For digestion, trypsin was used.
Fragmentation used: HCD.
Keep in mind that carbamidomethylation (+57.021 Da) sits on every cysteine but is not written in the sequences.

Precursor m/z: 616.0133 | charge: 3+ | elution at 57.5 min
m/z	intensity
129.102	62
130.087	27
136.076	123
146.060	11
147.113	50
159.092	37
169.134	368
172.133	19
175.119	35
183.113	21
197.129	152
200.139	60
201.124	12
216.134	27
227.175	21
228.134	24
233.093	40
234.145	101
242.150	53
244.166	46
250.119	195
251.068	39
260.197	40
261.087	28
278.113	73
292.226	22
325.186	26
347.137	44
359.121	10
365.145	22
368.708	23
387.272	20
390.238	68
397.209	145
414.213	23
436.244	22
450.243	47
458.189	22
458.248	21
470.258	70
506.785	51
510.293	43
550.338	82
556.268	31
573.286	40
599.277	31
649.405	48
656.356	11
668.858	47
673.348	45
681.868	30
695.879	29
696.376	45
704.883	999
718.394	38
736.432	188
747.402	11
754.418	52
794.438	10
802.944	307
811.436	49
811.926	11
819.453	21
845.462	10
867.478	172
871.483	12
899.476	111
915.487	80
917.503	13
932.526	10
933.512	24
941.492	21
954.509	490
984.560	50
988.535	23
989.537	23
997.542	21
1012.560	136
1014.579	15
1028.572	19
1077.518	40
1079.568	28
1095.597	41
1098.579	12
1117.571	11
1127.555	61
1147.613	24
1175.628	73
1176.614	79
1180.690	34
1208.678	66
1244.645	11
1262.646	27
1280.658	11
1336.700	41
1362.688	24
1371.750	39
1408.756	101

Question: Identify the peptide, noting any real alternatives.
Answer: AGIPVPGRTPNLYIYSK, 0.99

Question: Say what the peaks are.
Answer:
y1 147.11
y2 234.15
y3 397.21
y4 510.29
y8 997.54
y9 1098.58
y11++ 656.36
y12 1408.76
y12++ 704.88
y13++ 754.42
y14++ 802.94
b3 242.15
y1-H2O 129.10
y1-NH3 130.09
y2-H2O 216.13
y12-H2O++ 695.88
y12-NH3++ 696.38
y14-NH3++ 794.44
PNL internal 325.19
LYI internal 390.24
immonium Y 136.08